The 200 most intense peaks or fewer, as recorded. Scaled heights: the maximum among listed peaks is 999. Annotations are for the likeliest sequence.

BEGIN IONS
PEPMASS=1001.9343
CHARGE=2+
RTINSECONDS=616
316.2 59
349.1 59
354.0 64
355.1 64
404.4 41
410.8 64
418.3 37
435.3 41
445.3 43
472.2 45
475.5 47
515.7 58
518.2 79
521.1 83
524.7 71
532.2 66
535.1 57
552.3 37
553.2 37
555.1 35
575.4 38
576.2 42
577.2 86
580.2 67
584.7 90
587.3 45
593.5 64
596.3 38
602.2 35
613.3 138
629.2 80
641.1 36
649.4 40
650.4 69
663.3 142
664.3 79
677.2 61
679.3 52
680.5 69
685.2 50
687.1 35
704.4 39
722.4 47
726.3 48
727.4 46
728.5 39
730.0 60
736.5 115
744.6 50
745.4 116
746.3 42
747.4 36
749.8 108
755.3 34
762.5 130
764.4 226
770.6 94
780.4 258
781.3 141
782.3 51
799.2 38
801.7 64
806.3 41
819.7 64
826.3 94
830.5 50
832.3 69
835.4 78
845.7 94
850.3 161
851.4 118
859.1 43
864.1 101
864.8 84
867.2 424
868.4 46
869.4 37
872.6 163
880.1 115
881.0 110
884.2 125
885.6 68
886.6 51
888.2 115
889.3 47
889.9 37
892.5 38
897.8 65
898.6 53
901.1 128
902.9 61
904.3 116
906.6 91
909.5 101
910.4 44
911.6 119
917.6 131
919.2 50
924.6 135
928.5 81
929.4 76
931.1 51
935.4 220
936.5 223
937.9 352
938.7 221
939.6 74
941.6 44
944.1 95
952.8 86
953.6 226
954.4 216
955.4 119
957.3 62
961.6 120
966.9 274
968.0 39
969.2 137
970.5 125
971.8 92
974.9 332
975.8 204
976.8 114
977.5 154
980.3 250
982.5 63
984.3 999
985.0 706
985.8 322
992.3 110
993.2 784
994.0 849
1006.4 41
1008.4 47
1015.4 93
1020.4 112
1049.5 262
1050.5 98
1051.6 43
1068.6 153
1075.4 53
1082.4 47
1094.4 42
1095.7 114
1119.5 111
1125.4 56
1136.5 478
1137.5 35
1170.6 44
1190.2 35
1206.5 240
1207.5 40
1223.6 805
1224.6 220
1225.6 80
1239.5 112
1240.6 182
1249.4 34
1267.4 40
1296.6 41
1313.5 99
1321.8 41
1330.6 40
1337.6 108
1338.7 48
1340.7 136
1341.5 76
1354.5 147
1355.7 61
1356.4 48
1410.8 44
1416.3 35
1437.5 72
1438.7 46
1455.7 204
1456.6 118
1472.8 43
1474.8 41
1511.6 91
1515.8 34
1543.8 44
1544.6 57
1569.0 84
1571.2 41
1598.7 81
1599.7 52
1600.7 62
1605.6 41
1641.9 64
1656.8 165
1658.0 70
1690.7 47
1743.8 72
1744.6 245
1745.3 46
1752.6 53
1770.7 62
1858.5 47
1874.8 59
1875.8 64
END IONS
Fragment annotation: 435.3: y4, 663.3: y6, 764.4: y7, 935.4: y9, 1049.5: y11, 1136.5: y12, 1223.6: y13, 1354.5: y14, 1455.7: y15, 1656.8: y18, 1743.8: y19, 872.6: y19²⁺, 1874.8: y20, 937.9: y20²⁺, 649.4: b7, 780.4: b8, 867.2: b9, 1068.6: b12, 1239.5: b14, 1340.7: b15, 1119.5: y12-NH3, 1206.5: y13-NH3, 762.5: b8-H2O, 936.5: b10-H2O, 993.2: parent-H2O²⁺, 664.3: y6 isotope, 781.3: b8 isotope, 868.4: b9 isotope, 1050.5: y11 isotope, 1137.5: y12 isotope, 1207.5: y13-NH3 isotope, 1224.6: y13 isotope, 1456.6: y15 isotope, 1658.0: y18 isotope, 1875.8: y20 isotope
ID: KMSGGSTMSSGGGNTNNSNSK
Confidence in the match: 0.99
Alternative assignments: -
Formula: C74H127N27O34S2; Precursor mass error: +3.0 ppm; Explained intensity: 31%; Bonds covered: 12 of 20; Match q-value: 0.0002; Precursor neutral mass: 2001.854 Da; Order not fixed by the main ion series: G4-S6, G13-N14, S18-K21

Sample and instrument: Conditions of this sample: run type: standard; material: synthetic tryptic peptide pool. Fragmentation: CID; instrument: Orbitrap Fusion ETD. Low-resolution MS/MS; allow 0.5 m/z on fragment masses. The sample consists of synthetic peptides.